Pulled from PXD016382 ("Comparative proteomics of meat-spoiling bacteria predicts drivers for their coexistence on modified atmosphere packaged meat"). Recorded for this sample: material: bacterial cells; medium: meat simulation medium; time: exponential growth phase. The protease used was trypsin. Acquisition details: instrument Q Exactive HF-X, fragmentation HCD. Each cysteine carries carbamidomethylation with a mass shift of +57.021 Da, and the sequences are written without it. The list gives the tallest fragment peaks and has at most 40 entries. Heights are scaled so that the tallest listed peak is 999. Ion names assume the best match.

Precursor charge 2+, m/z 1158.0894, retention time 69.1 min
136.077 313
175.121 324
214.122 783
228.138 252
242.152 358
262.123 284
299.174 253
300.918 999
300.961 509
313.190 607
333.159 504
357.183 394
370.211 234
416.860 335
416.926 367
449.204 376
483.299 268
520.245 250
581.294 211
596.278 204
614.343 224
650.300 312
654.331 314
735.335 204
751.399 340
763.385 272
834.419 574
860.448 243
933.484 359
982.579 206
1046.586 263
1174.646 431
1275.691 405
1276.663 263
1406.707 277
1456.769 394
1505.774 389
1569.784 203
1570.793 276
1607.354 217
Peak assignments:
y1 +R: 175.121
y5: 650.300
y6 +L: 763.385
y7 +A: 834.419
y8 +V: 933.484
y9 +L: 1046.586
y10 +Q: 1174.646
y11 +T: 1275.691
y12 +M: 1406.707
y13 +Y: 1569.784
b2 +VN: 214.122
b3 +V: 313.190
b5 +LG: 483.299
b6 +M: 614.343
y9-CH4SO: 982.579
internal-QL: 242.152
imm Y: 136.077
y13 M+1: 1570.793
Candidate: VNVLGMMYMTQLVALQM(ox)AER at M+1 (very strong)
Formula: C99H168N26O29S4 | Theoretical neutral mass: 2313.1353 Da | Intensity explained: 46% | Cleavages seen: 14 of 19 | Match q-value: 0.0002 | From protein: SDR family oxidoreductase (RAK27_05815, A0AAW9K353) | Order taken from the database: V1-N2, L4-G5, Q16-E19